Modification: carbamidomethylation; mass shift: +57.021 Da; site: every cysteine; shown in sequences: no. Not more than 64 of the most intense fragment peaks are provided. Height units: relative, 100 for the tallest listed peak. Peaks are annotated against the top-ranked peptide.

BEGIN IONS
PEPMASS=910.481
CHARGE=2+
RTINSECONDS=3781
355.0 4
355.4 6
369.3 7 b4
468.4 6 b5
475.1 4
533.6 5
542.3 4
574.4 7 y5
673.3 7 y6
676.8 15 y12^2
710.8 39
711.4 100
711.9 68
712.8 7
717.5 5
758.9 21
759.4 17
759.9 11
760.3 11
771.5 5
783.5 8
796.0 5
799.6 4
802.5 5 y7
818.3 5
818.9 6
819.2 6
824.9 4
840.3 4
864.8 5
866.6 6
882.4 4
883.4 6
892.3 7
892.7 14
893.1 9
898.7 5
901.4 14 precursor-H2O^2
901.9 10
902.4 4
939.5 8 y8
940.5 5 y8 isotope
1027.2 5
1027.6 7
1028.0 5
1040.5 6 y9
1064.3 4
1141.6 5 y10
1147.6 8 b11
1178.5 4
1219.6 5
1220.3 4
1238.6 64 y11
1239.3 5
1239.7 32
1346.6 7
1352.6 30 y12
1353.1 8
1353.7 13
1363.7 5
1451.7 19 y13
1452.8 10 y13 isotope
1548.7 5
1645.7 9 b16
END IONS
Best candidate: AIAIVNPTTHEVVNADR [99%]
Formula: C78H130N24O26 | Monoisotopic mass: 1818.9588 Da | Explained intensity: 30% | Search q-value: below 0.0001 | Observed mass: 1818.947 Da | Residues whose order the peaks leave open: A1-I4, V13-D16

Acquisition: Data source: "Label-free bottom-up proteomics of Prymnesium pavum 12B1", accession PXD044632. The sample was obtained from Prymnesium parvum. Lyophilized cells lysed in urea/SDS buffer, sonicated, reduced (DTT), alkylated (IAA), trypsin digested; nanoLC C18 (150 mm) 183-min gradient, Orbitrap Fusion positive mode, data-dependent HCD with ion-trap MS2. The sample: strain: 12B1; material: lyophilized cell pellet; extract: tryptic peptides (urea/SDS lysate). The digestion used trypsin. The measurements used Orbitrap Fusion as the mass spectrometer and CID for fragmentation. Low-resolution MS/MS; allow 0.5 m/z on fragment masses.